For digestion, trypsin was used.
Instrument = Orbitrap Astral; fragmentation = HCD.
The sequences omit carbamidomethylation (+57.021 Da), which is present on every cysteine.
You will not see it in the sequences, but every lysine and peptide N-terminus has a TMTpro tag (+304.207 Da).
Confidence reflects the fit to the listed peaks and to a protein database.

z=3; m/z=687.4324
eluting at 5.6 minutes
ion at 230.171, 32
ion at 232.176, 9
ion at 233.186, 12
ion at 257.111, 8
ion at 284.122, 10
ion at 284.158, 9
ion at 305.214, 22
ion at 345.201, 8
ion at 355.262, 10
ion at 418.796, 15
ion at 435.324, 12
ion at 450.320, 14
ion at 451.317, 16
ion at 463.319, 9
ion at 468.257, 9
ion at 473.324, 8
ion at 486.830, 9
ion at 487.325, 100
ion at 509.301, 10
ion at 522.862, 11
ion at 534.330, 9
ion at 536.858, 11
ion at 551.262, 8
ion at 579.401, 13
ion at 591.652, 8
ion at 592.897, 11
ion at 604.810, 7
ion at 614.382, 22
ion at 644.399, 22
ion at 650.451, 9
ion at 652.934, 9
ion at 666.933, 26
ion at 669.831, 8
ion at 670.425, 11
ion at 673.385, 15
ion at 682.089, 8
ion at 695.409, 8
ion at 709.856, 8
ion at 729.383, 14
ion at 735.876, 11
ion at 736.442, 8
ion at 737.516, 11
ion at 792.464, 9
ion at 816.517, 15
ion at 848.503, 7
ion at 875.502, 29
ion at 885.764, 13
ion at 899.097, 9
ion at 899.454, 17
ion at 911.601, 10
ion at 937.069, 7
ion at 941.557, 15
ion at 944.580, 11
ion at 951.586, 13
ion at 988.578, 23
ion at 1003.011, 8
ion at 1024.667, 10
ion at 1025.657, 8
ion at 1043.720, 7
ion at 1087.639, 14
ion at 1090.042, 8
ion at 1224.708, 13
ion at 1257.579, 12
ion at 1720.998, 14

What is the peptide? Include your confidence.
KVHVIFNYK (very high)

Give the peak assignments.
- 305.214: cleaved tag
- 418.796: b2++
- 451.317: y1
- 487.325: b3++
- 536.858: b4++
- 614.382: y2
- 666.933: b6++
- 737.516: b1
- 875.502: y4
- 988.578: y5
- 1087.639: y6
- 1224.708: y7